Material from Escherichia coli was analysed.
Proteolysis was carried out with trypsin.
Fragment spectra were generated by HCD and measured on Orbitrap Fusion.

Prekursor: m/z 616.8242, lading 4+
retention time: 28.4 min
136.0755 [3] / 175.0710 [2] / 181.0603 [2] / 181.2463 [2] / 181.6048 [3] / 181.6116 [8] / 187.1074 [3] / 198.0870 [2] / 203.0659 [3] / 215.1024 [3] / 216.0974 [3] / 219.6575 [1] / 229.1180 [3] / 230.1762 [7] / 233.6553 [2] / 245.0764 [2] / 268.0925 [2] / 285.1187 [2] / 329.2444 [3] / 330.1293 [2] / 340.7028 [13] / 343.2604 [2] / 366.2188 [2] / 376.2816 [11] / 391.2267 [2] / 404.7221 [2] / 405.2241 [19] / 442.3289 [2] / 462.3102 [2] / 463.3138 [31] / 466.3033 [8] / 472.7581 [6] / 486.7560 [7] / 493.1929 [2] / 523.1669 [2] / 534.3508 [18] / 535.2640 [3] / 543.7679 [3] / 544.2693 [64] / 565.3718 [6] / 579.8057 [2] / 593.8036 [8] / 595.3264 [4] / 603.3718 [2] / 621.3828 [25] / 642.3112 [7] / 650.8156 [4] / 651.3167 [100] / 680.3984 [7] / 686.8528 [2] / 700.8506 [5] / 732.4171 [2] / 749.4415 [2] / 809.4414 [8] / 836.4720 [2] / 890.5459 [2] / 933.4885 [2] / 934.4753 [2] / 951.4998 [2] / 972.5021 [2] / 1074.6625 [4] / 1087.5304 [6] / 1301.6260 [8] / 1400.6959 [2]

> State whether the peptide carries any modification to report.
Yes. Modification list: a TMT 6/10/11-plex tag on the N-terminus and a TMT 6/10/11-plex tag on K18.

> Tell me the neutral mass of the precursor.
Using (m/z − 1.00728) × 4, the mass is 2463.268 Da.

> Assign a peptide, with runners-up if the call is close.
(tmt)-VHVDEYDVDVIDSQSASK(tmt)
How sure: high

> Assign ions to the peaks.
ion	m/z
y1	376.2816
y2	463.3138
y3	534.3508
y4	621.3828
y5	749.4415
y6	836.4720
y7	951.4998
b1	329.2444
b2	466.3033
b2^2+	233.6553
b3	565.3718
b4	680.3984
b4^2+	340.7028
b5	809.4414
b5^2+	405.2241
b6	972.5021
b6^2+	486.7560
b7	1087.5304
b7^2+	544.2693
b8^2+	593.8036
b9	1301.6260
b9^2+	651.3167
b10	1400.6959
b10^2+	700.8506
y4-18	603.3718
y5-17	732.4171
y5-18^2+	366.2188
y7-18	933.4885
y7-17	934.4753
b7-18^2+	535.2640
b9-18^2+	642.3112
int DS-28	175.0710
int VD-28	187.1074
int SQ-18	198.0870
int DS	203.0659
int VD	215.1024
int SQ	216.0974
int ID	229.1180
int DE	245.0764
int DVD	330.1293
int YDVD	493.1929
int DEYD	523.1669
immonium Y	136.0755

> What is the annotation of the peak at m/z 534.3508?
Assignment for m/z 534.3508: y3, i.e. the last 3 residues (ASK), charge 1+.

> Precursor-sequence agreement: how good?
By calculation the m/z is 616.8206, which means an error of +5.8 ppm.

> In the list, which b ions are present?
b1, b2, b3, b4, b5, b6, b7, b8, b9 and b10.

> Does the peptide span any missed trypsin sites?
No site was missed.